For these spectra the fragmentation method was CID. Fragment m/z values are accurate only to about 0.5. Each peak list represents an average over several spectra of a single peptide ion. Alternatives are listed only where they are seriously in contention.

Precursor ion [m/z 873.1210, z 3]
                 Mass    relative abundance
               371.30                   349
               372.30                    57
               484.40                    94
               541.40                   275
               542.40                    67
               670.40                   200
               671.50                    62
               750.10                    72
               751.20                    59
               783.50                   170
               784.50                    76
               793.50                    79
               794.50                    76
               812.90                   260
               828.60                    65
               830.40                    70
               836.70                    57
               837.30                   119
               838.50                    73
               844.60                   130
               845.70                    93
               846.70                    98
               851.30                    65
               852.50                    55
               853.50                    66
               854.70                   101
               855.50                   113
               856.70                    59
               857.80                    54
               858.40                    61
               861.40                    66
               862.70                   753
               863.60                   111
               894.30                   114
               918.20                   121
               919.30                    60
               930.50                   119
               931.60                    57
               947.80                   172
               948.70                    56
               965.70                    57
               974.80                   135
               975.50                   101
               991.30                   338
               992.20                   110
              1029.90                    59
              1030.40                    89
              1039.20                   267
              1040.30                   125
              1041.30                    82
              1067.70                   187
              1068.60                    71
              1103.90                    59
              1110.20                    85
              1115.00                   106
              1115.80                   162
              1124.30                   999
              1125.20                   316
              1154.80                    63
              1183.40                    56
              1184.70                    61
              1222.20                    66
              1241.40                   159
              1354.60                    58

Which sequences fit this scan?
1. FTC(cam)EVSGIPKPEVGWFLEGIPVR (99%)

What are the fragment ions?
371.30  y3
372.30  y3 iso1
484.40  y4
541.40  y5
542.40  y5 iso1
670.40  y6
671.50  y6 iso1
750.10  y13^2+
783.50  y7
784.50  y7 iso1
844.60  b15^2+
853.50  y15-18^2+
862.70  y15^2+
894.30  b8
918.20  b16^2+
930.50  y8
931.60  y8 iso1
947.80  y17^2+
974.80  b17^2+
991.30  y18^2+
1039.20  b18^2+
1067.70  b19^2+
1115.00  b20-18^2+
1124.30  b20^2+
1222.20  b22^2+

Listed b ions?
b8, b15, b16, b17, b18, b19, b20 and b22.